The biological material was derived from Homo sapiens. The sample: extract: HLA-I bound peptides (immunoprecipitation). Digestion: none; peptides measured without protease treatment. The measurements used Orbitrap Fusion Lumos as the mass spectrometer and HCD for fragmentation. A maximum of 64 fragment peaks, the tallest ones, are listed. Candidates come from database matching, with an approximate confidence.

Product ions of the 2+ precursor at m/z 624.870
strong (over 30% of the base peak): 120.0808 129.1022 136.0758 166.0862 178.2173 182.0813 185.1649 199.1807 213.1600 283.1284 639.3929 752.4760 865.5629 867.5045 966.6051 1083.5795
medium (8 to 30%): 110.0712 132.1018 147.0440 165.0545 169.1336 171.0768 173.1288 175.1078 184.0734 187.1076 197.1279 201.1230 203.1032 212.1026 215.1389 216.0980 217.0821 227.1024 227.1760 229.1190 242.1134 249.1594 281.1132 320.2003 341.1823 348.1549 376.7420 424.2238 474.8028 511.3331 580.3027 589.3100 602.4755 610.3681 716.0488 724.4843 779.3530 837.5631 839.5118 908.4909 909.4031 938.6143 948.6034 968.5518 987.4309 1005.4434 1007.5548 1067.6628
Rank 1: RQLLQLLTTY
Match confidence: 0.99
Modifications: none
Formula: C57H97N15O16
Share of listed intensity explained: 38%
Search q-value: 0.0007
Source protein: E3 ubiquitin-protein ligase UBR4 (UBR4, Q5T4S7)
Protein's organism: Homo sapiens
Order not shown by the fragments: R1-L4
Fragment matches:
- b7, 865.5629
- Y immonium, 136.0758
- b6, 752.4760
- b5, 639.3929
- y2, 283.1284
- y1, 182.0813
- b8, 966.6051
- a7, 837.5631
- b4, 511.3331
- a8, 938.6143
- b8-H2O^2, 474.8028
- b5^2, 320.2003
- a6, 724.4843
- b6^2, 376.7420
- b9, 1067.6628
- b8-H2O, 948.6034